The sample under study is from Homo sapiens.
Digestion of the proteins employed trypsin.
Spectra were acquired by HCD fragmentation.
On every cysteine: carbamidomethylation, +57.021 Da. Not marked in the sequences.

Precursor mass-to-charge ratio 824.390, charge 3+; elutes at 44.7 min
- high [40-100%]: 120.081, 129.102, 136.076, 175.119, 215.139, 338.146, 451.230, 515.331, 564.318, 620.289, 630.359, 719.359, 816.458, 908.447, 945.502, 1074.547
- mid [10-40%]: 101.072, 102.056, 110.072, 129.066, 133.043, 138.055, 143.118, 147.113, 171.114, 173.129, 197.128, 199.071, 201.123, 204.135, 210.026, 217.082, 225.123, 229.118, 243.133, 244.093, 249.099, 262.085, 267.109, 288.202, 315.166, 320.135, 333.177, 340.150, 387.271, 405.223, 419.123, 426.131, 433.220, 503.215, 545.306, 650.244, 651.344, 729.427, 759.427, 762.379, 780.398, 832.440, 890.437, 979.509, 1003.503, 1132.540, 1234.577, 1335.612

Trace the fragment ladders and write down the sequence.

With a charge of 3+, the precursor at m/z 824.390 amounts to 2470.148 Da as a neutral molecule.

Take water plus a proton (19.018) as the start and read the y series from the C-terminus:
y1 175.119: +156.101 = R
y2 288.202: +113.083 = L/I
y3 387.271: +99.069 = V
y4 515.331: +128.060 = Q
y5 630.359: +115.028 = D
y6 729.427: +99.068 = V
y7 816.458: +87.031 = S
y8 945.502: +129.044 = E
y9 1074.547: +129.045 = E
y10 1234.577: +160.030 = C(+57.02)
y11 1335.612: +101.035 = T
The last y ion falls 1135.54 short of MH+, which corresponds to residues not identified by this step

b series from the N-terminal end, starting value H+ (1.007):
b2 267.109: +266.102 = a gap that fits E + H (order open)
b3 338.146: +71.037 = A
b4 451.230: +113.084 = L/I
b5 564.318: +113.088 = L/I
b6 651.344: +87.026 = S
b7 780.398: +129.054 = E
b8 908.447: +128.049 = Q

Between the cleavages of b 908.447 and y 1335.612, by the precursor mass: 228.10 = a gap that fits D + L/I, or E + V, or M + P, or N + N (order open)

These singly charged ions give only part of the sequence: [266.102]ALLSEQ[228.10]TCEESVDQVLR. Leu and Ile weigh the same, so both are written L.

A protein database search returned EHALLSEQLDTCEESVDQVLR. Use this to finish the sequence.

266.102 Da is EH, whose residues add up to 266.102.
228.10 Da is LD, whose residues add up to 228.111.
The whole peptide comes to 2470.165 Da, against 2470.148 measured.

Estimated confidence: probable, 90%
Peak identities: y1 175.119, y2 288.202, y3 387.271, y4 515.331, y5 630.359, y6 729.427, y7 816.458, y8 945.502, y9 1074.547, y10 1234.577, y11 1335.612, b2 267.109, b3 338.146, b4 451.230, b5 564.318, b6 651.344, b7 780.398, b8 908.447, b2-H2O 249.099, b3-H2O 320.135, b4-H2O 433.220, b7-H2O 762.379, b8-H2O 890.437, a1 102.056, internal LS-CO 173.129, internal SE-H2O 199.071, internal LS 201.123, internal SE 217.082, internal LD 229.118, internal DQ 244.093, internal TC 262.085, internal CEE 419.123, imm(Q) 101.072, imm(H) 110.072, imm(C(cam)) 133.043